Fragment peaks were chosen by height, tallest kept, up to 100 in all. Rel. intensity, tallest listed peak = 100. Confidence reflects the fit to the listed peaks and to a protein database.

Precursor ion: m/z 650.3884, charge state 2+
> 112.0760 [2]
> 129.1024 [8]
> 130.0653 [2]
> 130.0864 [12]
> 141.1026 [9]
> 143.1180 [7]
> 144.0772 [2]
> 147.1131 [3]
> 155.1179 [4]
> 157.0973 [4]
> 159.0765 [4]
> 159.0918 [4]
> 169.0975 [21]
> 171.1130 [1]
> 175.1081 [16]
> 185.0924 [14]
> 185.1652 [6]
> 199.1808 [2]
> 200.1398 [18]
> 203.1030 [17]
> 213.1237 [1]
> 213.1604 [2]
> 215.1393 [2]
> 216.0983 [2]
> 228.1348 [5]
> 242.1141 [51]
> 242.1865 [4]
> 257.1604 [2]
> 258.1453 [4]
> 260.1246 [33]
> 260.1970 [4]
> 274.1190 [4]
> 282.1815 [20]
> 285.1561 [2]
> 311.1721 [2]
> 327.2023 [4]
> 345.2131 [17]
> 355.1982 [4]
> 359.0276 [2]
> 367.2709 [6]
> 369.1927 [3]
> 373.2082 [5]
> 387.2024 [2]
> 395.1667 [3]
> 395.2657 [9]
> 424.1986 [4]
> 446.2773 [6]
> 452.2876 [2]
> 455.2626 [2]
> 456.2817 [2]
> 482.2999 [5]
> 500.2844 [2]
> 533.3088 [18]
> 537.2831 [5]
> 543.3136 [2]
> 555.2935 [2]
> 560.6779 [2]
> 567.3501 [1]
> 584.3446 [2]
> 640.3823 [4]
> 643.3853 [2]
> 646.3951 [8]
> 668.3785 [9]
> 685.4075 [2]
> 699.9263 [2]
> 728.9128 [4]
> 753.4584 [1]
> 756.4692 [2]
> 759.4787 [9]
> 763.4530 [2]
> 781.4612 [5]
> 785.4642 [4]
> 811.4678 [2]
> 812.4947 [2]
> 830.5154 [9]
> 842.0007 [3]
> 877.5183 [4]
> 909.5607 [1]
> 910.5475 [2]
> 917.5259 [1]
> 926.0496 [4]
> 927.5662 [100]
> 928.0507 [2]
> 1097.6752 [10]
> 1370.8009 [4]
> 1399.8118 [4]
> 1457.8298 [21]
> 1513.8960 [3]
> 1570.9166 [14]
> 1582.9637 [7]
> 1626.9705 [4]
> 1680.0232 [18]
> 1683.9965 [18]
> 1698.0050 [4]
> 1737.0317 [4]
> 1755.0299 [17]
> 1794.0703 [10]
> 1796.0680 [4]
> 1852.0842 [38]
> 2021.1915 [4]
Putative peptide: TTGLPALISWIK
ID confidence: very strong, 99%
Chemical formula: C62H102N14O16
Calculated mass: 1298.7598 Da
Precursor mass error: +1.9 ppm
Share of listed intensity explained: 58%
Protein match: Melittin (MELT, P01501)
Residues: 53-64
Taxon: Apis mellifera
Neutral mass: 1298.762 Da
Peptide ends: one end was not made by the enzyme
Fragment assignments: 129.1024 (y1-H2O+) | 130.0864 (y1-NH3+) | 141.1026 (int(PA-CO)) | 143.1180 (int(GL-CO)) | 147.1131 (y1+) | 159.0765 (int(TG)) | 159.0918 (imm(W)) | 169.0975 (int(PA)) | 171.1130 (int(GL)) | 175.1081 (a2+) | 185.0924 (b2-H2O+) | 203.1030 (b2+) | 242.1141 (b3-H2O+) | 242.1865 (y2-H2O+) | 260.1246 (b3+) | 260.1970 (y2+) | 274.1190 (int(SW)) | 282.1815 (int(LPA)) | 345.2131 (a4+) | 355.1982 (b4-H2O+) | 369.1927 (int(ISW-H2O)) | 373.2082 (b4+) | 387.2024 (int(ISW)) | 395.2657 (int(LPAL)) | 446.2773 (y3+) | 482.2999 (int(PALIS)) | 500.2844 (int(LISW)) | 533.3088 (y4+) | 646.3951 (y5+) | 668.3785 (int(PALISW)) | 759.4787 (y6+) | 830.5154 (y7+) | 909.5607 (y8-H2O+) | 910.5475 (y8-NH3+) | 927.5662 (y8+) | 1097.6752 (y10+)

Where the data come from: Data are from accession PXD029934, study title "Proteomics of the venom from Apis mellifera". Biological source: Apis mellifera. Sample details: material: crude venom. The protease here was trypsin. Analysis was carried out on Q Exactive HF-X.